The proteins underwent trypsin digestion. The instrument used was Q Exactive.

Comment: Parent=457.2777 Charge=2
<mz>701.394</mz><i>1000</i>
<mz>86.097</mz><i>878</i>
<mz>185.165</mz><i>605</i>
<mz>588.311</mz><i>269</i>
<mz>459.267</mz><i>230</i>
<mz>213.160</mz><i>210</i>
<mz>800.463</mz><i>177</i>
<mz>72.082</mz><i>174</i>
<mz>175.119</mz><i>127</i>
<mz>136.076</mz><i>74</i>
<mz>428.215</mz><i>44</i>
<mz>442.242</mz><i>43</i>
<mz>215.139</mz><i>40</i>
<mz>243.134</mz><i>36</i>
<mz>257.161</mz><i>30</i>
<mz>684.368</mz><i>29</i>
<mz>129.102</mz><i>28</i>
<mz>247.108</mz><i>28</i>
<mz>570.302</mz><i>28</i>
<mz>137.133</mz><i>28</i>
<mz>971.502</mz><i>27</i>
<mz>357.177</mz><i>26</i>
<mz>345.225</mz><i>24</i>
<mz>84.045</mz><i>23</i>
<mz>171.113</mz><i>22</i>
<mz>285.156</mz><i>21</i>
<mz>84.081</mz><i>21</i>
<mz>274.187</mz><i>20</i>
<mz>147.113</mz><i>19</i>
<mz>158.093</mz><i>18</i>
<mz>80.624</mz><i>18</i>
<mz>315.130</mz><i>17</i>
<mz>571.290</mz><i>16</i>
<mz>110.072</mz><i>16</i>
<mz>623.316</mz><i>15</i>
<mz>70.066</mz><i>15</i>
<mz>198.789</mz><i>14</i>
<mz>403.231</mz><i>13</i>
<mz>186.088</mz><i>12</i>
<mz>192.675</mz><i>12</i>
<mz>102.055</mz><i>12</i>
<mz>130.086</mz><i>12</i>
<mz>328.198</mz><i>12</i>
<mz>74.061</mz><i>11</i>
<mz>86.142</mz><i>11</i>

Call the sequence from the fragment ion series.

From precursor m/z 457.2777 and charge 2+, the neutral mass comes to 912.541 Da.

In the y series, reading runs from the C-terminus and begins at water plus a proton (19.018):
y1 175.119: +156.101 = R
y2 274.187: +99.068 = V
y3 345.225: +71.038 = A
y4 459.267: +114.042 = N
y5 588.311: +129.044 = E
y6 701.394: +113.083 = L/I
y7 800.463: +99.069 = V
Last y ion to MH+: 113.09 = L/I

The peptide matched here is IVLENAVR; its mass is calculated as 912.539 Da. The ladders do not distinguish L from I.

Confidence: 0.99
Ion assignments:
* 72.082 = immonium V
* 84.045 = immonium E-H2O
* 86.097 = immonium L/I
* 102.055 = immonium E
* 158.093 = y1-NH3
* 171.113 = AV internal
* 175.119 = y1
* 185.165 = a2
* 186.088 = NA internal
* 213.160 = b2
* 215.139 = LE-CO internal
* 243.134 = LE internal
* 257.161 = y2-NH3
* 274.187 = y2
* 285.156 = NAV internal
* 315.130 = ENA internal
* 328.198 = y3-NH3
* 345.225 = y3
* 357.177 = LEN internal
* 428.215 = LENA internal
* 442.242 = y4-NH3
* 459.267 = y4
* 570.302 = y5-H2O
* 588.311 = y5
* 684.368 = y6-NH3
* 701.394 = y6
* 800.463 = y7